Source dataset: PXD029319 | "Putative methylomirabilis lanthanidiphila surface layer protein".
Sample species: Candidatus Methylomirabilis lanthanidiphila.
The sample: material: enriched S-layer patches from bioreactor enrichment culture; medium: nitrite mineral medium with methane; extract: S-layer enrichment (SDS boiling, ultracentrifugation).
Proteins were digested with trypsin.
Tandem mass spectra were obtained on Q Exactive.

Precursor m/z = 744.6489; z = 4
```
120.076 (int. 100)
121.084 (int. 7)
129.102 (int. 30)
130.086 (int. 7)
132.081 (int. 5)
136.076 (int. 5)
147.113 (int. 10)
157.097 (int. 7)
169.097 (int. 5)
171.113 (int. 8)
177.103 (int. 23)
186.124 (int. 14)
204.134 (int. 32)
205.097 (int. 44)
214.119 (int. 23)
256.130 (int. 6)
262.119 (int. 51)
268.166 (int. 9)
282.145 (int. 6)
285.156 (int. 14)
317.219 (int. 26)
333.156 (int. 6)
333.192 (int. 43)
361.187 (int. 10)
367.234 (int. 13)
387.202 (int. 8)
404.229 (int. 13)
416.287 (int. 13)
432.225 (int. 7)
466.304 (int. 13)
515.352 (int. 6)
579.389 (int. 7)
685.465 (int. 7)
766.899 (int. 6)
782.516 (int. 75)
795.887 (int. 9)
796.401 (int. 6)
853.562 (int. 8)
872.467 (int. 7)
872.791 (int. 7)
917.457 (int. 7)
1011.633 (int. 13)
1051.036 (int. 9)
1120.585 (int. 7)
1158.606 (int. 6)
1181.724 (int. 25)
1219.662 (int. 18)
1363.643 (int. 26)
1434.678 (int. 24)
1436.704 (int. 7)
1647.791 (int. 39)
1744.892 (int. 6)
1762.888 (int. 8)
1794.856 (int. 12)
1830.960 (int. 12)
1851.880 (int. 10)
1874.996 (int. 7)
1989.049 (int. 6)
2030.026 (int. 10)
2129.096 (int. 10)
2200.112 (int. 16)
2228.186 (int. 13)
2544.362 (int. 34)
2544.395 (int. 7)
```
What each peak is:
782.52	y8
262.12	b3
205.10	b2
333.19	a4
2544.36	y27
204.13	y2
129.10	y1-18
317.22	y3
1181.72	y13
177.10	a2
214.12	internal-GGV
285.16	internal-GGVA
186.12	y2-18
466.30	internal-PGLVV
416.29	y4
2228.19	y24-17
404.23	a5
367.23	internal-PGLV
1794.86	b19
361.19	b4
1851.88	b20
147.11	y1
268.17	internal-VAP
171.11	internal-VA
853.56	y9
1875.00	y20
157.10	internal-GV
579.39	internal-PGLVVI
130.09	y1-17
685.47	y7
432.23	b5
766.90	y16(2+)
515.35	y5
1158.61	b13
169.10	internal-AP
Putative IDs:
* FGGVAPTTSVALGTALPTDGIGTAPGLVVIGK with a calcium ion in place of two protons (+37.947 Da) (unlocalised) (confidence 90%)
From protein: IPTL-CTERM protein sorting domain-containing protein (MELA_00855, A0A564ZIL9)
Location: 174-205
Taxon: Candidatus Methylomirabilis
Measured neutral mass: 2974.566 Da